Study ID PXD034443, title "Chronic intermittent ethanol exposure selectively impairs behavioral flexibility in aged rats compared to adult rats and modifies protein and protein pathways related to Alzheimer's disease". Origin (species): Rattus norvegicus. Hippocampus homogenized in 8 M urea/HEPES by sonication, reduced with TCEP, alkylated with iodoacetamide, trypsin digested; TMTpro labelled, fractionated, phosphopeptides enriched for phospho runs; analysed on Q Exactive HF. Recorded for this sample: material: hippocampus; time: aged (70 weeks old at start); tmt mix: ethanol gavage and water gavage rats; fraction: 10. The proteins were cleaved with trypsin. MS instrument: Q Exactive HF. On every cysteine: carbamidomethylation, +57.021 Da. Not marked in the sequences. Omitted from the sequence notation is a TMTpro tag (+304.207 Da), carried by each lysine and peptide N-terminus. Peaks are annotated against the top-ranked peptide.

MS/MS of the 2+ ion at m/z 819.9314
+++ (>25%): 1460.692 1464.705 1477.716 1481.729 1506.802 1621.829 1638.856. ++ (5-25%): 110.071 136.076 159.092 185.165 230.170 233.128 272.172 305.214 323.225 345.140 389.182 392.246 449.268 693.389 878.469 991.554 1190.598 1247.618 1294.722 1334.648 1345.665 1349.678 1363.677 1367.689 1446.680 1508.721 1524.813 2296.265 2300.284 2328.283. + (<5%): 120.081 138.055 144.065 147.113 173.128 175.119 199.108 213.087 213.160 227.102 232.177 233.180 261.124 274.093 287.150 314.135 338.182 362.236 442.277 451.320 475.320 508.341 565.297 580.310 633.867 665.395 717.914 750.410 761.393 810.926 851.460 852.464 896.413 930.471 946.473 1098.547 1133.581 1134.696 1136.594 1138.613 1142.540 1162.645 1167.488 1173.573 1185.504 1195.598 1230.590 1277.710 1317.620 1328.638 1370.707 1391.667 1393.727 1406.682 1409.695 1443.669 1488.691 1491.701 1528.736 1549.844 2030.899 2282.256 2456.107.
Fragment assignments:
- 345.14: y3 +PDN
- 761.39: y6 +IFR
- 946.47: y8 +GQ
- 1190.60: y10 +PF
- 1247.62: y11 +G
- 392.25: b1 +S
- 449.27: b2 +G
- 693.39: b4 +PF
- 750.41: b5 +G
- 878.47: b6 +Q
- 991.55: b7 +I
- 1138.61: b8 +F
- 1294.72: b9 +R
- 1506.80: b11 +PD
- 1173.57: y10-17
- 1230.59: y11-17
- 665.40: a4
- 810.93: p-18^2
- 1638.86: p
- 120.08: imm F
- 305.21: whole tag
Leading candidate: SGPFGQIFRPDN (0.45); or SGPFGQLFRPDN (0.45)
Mass alone cannot separate the I and L versions.
Neutral mass: 1637.848 Da